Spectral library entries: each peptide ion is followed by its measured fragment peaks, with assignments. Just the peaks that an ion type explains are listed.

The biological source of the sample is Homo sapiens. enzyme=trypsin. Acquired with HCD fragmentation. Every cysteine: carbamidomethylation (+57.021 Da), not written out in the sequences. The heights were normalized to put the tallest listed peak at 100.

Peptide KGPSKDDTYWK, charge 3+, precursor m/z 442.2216
129.102:100 [y1-H2O]  130.086:27 [y1-NH3]  136.076:13 [immonium Y]  147.112:13 [y1]  159.092:53 [immonium W]  169.097:6 [b2-NH3]
316.163:10 [y2-NH3]  333.191:27 [y2]  436.548:40 [parent-NH3^3]  496.254:8 [y3]  570.269:11 [y9^2]  597.299:13 [y4]
598.781:88 [y10^2]  712.328:9 [y5]  1042.472:10 [y8]
Confidence: high, 99%

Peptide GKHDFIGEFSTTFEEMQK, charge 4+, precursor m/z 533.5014
120.081:100 [immonium F]  129.103:9 [y1-H2O]  130.087:6 [y1-NH3]  147.113:10 [y1]  159.077:3 [internal-GE-CO]  186.124:3 [b2]
187.072:8 [internal-GE]  221.129:10 [internal-TF-CO]  235.108:5 [internal-FS]  249.124:13 [internal-TF]  253.094:3 [internal-HD]  257.162:6 [y2-H2O]
258.145:14 [y2-NH3]  260.108:7 [internal-MQ]  263.104:3 [internal-DF]  275.172:8 [y2]  277.119:13 [internal-EF]  334.141:7 [internal-GEF]
349.686:5 [b6^2]  438.210:7 [b4]  442.717:4 [b8^2]  516.251:8 [b9^2]  517.247:14 [y4-H2O]  535.256:43 [y4]
559.768:4 [b10^2]  585.279:7 [b5]  601.288:9 [b11-H2O^2]  610.292:4 [b11^2]  646.288:16 [y5-H2O]  651.811:13 [b12-H2O^2]
660.817:9 [b12^2]  664.299:63 [y5]  698.365:9 [b6]  734.350:4 [b13^2]  794.348:3 [y6-NH3]  811.368:44 [y6]
884.427:7 [b8]  912.417:8 [y7]  1031.498:4 [b9]
Confidence: high, 99%

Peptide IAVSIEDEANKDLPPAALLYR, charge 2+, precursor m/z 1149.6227
157.133:2 [a2]  175.119:13 [y1]  185.129:12 [b2]  201.123:3 [internal-SI]  284.197:6 [b3]  330.165:2 [internal-SIE]
338.182:6 [y2]  353.218:13 [b4-H2O]  371.229:11 [b4]  445.192:2 [internal-SIED]  451.266:8 [y3]  456.318:3 [a5]
466.302:6 [b5-H2O]  484.314:3 [b5]  564.350:7 [y4]  613.356:2 [b6]  635.387:6 [y5]  728.385:5 [b7]
785.935:3 [y14^2]  803.477:13 [y7]  839.418:3 [b8-H2O]  843.444:4 [y15^2]  857.427:4 [b8]  900.530:100 [y8]
907.967:3 [y16^2]  908.472:6 [y16^2+i]  928.464:3 [b9]  964.507:4 [y17^2]  1008.024:9 [y18^2]  1013.614:33 [y9]
1042.505:3 [b10]  1057.564:6 [y19^2]  1058.061:10 [y19^2+i]  1084.574:3 [y20-NH3^2]  1093.078:4 [y20^2]  1128.641:29 [y10]
1140.618:8 [parent-H2O^2]  1141.113:16 [parent-NH3^2]  1256.736:12 [y11]  1267.620:3 [b12-H2O]  1268.604:3 [b12-NH3]  1285.627:18 [b12]
1370.781:14 [y12]  1381.693:2 [b13-NH3]  1398.711:23 [b13]  1441.818:13 [y13]  1570.859:6 [y14]  1685.888:9 [y15]
1796.918:2 [y16-H2O]  1814.931:9 [y16]
Confidence: high, 99%

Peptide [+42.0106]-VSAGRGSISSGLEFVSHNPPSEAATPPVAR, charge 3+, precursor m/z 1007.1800
110.072:24 [immonium H]  117.066:4 [internal-GS-CO]  120.081:38 [immonium F]  127.051:4 [internal-GS-H2O]  145.061:8 [internal-GS]  175.119:5 [y1]
225.098:2 [internal-SH]  252.109:5 [internal-HN]  339.142:8 [internal-SHN]  539.330:16 [y5]  557.796:2 [b12^2]  596.820:37 [y12^2]
622.319:5 [b13^2]  640.378:5 [y6]  722.370:4 [y14^2]  765.887:5 [y15^2]  770.416:5 [b8]  782.453:6 [y8]
848.426:13 [b17-H2O^2]  905.448:5 [b18-H2O^2]  914.453:60 [b18^2]  962.982:4 [b19^2]  1001.506:18 [b11]  1095.577:17 [y11]
1192.632:100 [y12]  1232.600:5 [b25-NH3^2]  1243.627:18 [b13]  1306.675:19 [y13]  1390.695:9 [b14]  1489.766:9 [b15]
1530.769:5 [y15]  1558.791:5 [b16-H2O]  1576.797:14 [b16]  1827.901:6 [b18]
Confidence: high, 99%